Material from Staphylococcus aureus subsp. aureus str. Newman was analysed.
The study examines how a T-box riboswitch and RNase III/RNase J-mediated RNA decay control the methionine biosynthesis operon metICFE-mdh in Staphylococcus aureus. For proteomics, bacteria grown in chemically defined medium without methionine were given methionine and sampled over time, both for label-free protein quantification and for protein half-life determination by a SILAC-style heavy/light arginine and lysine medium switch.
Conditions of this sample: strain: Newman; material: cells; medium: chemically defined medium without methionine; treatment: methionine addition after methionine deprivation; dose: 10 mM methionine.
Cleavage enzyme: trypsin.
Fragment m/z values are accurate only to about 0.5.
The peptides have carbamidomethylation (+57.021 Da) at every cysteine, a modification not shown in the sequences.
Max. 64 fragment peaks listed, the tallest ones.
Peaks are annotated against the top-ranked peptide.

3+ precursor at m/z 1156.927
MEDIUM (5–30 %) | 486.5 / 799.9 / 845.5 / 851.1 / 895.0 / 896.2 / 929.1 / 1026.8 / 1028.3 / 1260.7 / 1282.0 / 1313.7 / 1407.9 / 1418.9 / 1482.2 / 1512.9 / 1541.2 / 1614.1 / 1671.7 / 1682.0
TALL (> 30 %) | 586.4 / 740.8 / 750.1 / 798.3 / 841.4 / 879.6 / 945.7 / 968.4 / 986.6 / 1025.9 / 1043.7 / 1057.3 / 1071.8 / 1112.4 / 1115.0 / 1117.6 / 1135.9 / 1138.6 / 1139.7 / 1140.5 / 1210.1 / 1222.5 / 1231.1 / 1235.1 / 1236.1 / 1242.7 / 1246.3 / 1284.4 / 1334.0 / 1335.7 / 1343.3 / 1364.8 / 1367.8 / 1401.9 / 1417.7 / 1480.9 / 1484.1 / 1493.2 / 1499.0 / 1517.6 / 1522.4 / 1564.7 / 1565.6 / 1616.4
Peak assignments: 486.5: y4+; 1071.8: y9+; 1401.9: y12+; 1499.0: y13+; 1614.1: y14+; 1231.1: y22++; 1493.2: y27++; 1671.7: b16+; 1025.9: b20-H2O++
Peptide call: ALANDPTVLLCDEATSALDPQTTDEILDLLLK (90%)
Modified residues: only the fixed ones; Chemical formula: C150H250N36O55S; Intensity explained: 13%; Backbone bonds with an ion: 8 of 31; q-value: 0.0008; From protein: Methionine import ATP-binding protein MetN 2 (metN2, Q99VG8); Residues: 154-185; Species: Staphylococcus aureus; Neutral mass: 3467.759 Da; Order not fixed by the main ion series: A1-D5, P6-L10, C11-S16, A17-L18, Q21-T23, D24-D28, L29-K32